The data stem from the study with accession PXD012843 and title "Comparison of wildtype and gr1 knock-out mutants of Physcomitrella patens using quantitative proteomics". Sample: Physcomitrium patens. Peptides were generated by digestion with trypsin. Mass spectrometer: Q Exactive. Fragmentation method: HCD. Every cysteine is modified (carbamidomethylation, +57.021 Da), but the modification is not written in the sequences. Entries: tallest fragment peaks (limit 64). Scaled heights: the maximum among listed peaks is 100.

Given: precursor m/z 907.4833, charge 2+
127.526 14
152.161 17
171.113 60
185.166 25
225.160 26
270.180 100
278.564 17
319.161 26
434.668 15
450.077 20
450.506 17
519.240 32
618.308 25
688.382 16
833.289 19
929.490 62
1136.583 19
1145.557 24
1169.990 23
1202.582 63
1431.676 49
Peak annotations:
ion	m/z
b(3)	270.180
y(12)	1202.582
y(9)	929.490
b(2)	171.113
y(14)	1431.676
y(5)	519.240
y(3)	319.161
y(6)	618.308
y(11)	1145.557
Candidate: VAVITQGTDPTIVAEDGK
Match probability: 99%
Calculated monoisotopic mass: 1812.9469 Da | Precursor mass error: +2.8 ppm | Backbone bonds with an ion: 9 of 17 | Species: Physcomitrium patens | Precursor neutral mass: 1812.952 Da | Residues whose order the peaks leave open: V1-A2, T5-Q6, T8-D9, P10-I12, A14-E15, D16-K18